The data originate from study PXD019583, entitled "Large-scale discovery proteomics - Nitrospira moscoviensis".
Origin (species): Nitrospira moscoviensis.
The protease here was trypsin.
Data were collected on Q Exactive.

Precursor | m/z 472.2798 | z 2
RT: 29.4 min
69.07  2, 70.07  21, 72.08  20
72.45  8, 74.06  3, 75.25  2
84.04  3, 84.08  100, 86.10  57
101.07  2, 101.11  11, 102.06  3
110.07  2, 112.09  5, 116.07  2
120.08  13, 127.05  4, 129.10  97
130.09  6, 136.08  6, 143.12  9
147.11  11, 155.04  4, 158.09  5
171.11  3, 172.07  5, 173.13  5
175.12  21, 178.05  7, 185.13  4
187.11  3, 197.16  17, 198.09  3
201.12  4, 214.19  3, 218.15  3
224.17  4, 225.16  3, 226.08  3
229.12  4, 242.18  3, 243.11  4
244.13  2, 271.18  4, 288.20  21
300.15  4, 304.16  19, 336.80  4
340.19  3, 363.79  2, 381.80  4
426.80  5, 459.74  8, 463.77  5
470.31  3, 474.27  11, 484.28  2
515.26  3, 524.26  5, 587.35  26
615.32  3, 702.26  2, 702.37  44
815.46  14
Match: KIDIGEIR
Chance of being right: 99%
Elemental formula: C41H74N12O13
Calculated monoisotopic mass: 942.5498 Da
Intensity explained: 50%
Bonds covered: 6 of 7
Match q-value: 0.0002
Protein: AsmA domain-containing protein (NITMOv2_0201, A0A0K2G6P0)
Protein's organism: Nitrospira moscoviensis
Neutral mass: 942.545 Da
Order taken from the database: G5-E6
Fragment annotation: 84.04 (immonium E-H2O), 84.08 (immonium K-NH3), 86.10 (immonium L/I), 101.11 (a1), 102.06 (immonium E), 112.09 (immonium R-NH3), 158.09 (y1-NH3), 175.12 (y1), 214.19 (a2), 224.17 (b2-H2O), 225.16 (b2-NH3), 242.18 (b2), 271.18 (y2-NH3), 288.20 (y2), 300.15 (int(IGE)), 340.19 (b3-NH3), 463.77 (precursor-NH3^2), 474.27 (y4), 587.35 (y5), 702.37 (y6), 815.46 (y7)